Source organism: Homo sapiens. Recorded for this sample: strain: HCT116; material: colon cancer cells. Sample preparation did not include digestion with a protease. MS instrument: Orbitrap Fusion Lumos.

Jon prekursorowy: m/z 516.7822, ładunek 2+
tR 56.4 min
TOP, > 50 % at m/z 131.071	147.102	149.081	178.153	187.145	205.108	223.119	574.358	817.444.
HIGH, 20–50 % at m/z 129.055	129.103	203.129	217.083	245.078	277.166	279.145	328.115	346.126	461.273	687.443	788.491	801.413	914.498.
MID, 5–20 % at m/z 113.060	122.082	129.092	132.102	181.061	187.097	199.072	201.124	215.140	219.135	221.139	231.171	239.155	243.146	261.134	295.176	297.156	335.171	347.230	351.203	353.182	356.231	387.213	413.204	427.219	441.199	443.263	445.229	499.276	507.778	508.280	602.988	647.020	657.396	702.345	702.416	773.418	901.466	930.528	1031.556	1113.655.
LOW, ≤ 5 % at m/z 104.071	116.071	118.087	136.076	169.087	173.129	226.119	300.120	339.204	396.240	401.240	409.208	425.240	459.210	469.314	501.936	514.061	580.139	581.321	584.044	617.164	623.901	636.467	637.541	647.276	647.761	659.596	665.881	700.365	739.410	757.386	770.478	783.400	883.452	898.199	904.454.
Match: DETLINKSL
How sure: confident, 99%
Formula: C44H77N11O17 | Theoretical neutral mass: 1031.5499 Da | Error: -0.0 ppm | Matched intensity: 25% | Bonds covered: 7 of 8 | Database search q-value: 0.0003 | Source protein: G2/mitotic-specific cyclin-B3 (CCNB3, Q8WWL7) | Organism: Homo sapiens | Measured neutral mass: 1031.550 Da | Order taken from the database: D1-E2
Fragment ions: 132.102 y1 | 219.135 y2 | 347.230 y3 | 461.273 y4 | 574.358 y5 | 687.443 y6 | 788.491 y7 | 245.078 b2 | 346.126 b3 | 459.210 b4 | 901.466 b8 | 201.124 y2-H2O | 443.263 y4-H2O | 770.478 y7-H2O | 328.115 b3-H2O | 441.199 b4-H2O | 883.452 b8-H2O | 217.083 a2 | 507.778 parent-H2O++ | 356.231 internal INK | 469.314 internal LINK